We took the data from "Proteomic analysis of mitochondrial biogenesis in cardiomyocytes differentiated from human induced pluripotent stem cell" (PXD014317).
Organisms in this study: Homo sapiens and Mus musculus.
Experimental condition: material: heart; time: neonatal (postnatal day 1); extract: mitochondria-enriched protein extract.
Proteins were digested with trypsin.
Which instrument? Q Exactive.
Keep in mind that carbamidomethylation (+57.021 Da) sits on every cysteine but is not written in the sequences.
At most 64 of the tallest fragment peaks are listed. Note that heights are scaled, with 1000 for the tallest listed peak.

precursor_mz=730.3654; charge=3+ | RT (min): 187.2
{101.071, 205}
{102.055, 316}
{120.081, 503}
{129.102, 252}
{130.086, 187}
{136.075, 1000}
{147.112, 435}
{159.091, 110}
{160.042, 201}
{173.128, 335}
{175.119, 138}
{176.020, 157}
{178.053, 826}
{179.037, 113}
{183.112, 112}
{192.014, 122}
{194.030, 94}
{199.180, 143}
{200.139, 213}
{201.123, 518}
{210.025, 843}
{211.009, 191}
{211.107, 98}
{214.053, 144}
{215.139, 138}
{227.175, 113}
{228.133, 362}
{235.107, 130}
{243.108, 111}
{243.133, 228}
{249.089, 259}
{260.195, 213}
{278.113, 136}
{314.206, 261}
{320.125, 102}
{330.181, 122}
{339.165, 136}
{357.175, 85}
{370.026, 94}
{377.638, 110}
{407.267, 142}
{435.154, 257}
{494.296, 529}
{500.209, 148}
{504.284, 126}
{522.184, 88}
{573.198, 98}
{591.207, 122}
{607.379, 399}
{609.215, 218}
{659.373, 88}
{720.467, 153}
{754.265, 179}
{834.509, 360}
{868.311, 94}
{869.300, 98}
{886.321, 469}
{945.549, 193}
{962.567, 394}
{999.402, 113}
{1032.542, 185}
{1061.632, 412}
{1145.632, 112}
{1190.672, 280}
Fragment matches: 101.071 = Imm-Q | 102.055 = Imm-E | 120.081 = Imm-F | 129.102 = y1-18 | 130.086 = y1-17 | 136.075 = Imm-Y | 147.112 = y1 | 173.128 = internal LS-28 | 183.112 = internal LS-18 | 199.180 = internal IL-28 | 200.139 = internal NL-28 | 201.123 = internal LS | 215.139 = internal LE-28 | 227.175 = internal IL | 228.133 = internal NL | 235.107 = internal SF | 243.108 = internal QN | 243.133 = internal LE | 249.089 = b2 | 260.195 = y2 | 278.113 = internal YN | 314.206 = internal ILS | 320.125 = b3 | 339.165 = internal NLE-18 | 357.175 = internal NLE | 407.267 = y3 | 435.154 = b4 | 494.296 = y4 | 522.184 = b5 | 591.207 = b6-18 | 607.379 = y5 | 609.215 = b6 | 720.467 = y6 | 754.265 = b7-18 | 834.509 = y7 | 868.311 = b8-18 | 869.300 = b8-17 | 886.321 = b8 | 962.567 = y8 | 999.402 = b9 | 1061.632 = y9 | 1190.672 = y10
Best match: TM[Oxidation]ADSSYNLEVQNILSFLK
Posterior probability: 0.99
Monoisotopic mass: 2188.0722 Da | Matched intensity: 71% | Bonds covered: 16 of 18 | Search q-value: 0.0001